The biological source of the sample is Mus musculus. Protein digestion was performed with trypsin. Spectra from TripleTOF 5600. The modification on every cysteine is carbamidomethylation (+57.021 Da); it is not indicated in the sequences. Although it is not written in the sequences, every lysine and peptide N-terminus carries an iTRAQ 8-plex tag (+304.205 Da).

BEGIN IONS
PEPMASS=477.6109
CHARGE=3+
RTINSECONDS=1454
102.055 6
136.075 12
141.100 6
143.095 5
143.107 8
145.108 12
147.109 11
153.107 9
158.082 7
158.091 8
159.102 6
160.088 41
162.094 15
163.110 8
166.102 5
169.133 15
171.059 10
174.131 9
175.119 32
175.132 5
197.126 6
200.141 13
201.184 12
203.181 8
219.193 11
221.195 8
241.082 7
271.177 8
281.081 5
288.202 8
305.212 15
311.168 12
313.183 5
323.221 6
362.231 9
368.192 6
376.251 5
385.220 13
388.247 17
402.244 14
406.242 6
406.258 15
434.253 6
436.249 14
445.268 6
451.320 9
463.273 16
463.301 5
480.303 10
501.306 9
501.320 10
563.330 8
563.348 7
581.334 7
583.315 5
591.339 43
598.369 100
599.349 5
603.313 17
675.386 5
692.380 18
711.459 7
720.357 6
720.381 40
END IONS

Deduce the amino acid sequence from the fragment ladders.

The 3+ precursor ion, m/z 477.6109, has neutral mass 1429.811 Da.

The y-ion series, read from the C-terminus, with a start of 19.018 (water plus a proton):
y1 175.119: +156.101 = R
y2 288.202: +113.083 = L/I
y3 402.244: +114.042 = N
y4 501.320: +99.076 = V
y5 598.369: +97.049 = P
y6 711.459: +113.090 = L/I
Gap between the last y ion and the whole peptide (MH+): 719.36 = a gap, left open

b-ion series, N-terminus onward, starting at 1.007 (a proton):
b1 406.258: +405.251 = T with the terminal +304.21
b2 463.273: +57.015 = G
b3 591.339: +128.066 = Q
b4 720.381: +129.042 = E

Spectrum assigned to TGQEIPVNLR (calc. 1429.820 Da). These steps cannot tell L from I.

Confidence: 99%
Peak labels:
  102.055 imm. E
  158.091 y1-NH3+
  169.133 internal PV-CO
  175.119 y1+
  197.126 internal PV
  271.177 y2-NH3+
  288.202 y2+
  305.212 tag ion
  311.168 internal PVN
  385.220 y3-NH3+
  402.244 y3+
  406.258 b1+
  445.268 b2-H2O+
  463.273 b2+
  501.320 y4+
  563.348 a3+
  581.334 y5-NH3+
  591.339 b3+
  598.369 y5+
  711.459 y6+
  720.381 b4+